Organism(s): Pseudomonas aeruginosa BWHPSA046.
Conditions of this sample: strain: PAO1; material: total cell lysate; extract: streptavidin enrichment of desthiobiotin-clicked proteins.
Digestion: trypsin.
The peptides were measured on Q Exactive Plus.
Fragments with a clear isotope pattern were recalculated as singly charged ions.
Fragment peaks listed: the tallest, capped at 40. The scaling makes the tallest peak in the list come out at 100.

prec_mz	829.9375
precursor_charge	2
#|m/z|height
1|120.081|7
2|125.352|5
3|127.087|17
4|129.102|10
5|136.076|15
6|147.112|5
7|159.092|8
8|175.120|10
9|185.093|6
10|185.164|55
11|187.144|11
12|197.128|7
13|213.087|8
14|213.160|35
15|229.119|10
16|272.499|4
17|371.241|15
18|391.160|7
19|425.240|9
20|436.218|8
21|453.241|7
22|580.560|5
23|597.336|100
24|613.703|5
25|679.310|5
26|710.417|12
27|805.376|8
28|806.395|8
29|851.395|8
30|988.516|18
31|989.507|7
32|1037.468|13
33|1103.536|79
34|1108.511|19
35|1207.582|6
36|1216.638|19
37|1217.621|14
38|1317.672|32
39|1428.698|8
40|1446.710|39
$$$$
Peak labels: 597.336 is y5, 1103.536 is y9, 185.164 is a2, 1446.710 is y12, 213.160 is b2, 1317.672 is y11, 988.516 is y8, 136.076 is imm(Y), 371.241 is y3, 710.417 is y6, 229.119 is VE internal, 175.120 is y1, 425.240 is b4-H2O, 1428.698 is y12-H2O, 197.128 is PV internal
Possible peptides:
1. LVETLDS[Formyl]YIPEPVR 90%
Modified residues: formylation on S7
Mass error: +2.5 ppm
Intensity explained: 67%
Taxon: Pseudomonas aeruginosa
Neutral mass: 1657.860 Da
Order taken from the database: L1-V2, T4-L5, S7-Y8, P10-E11, P12-V13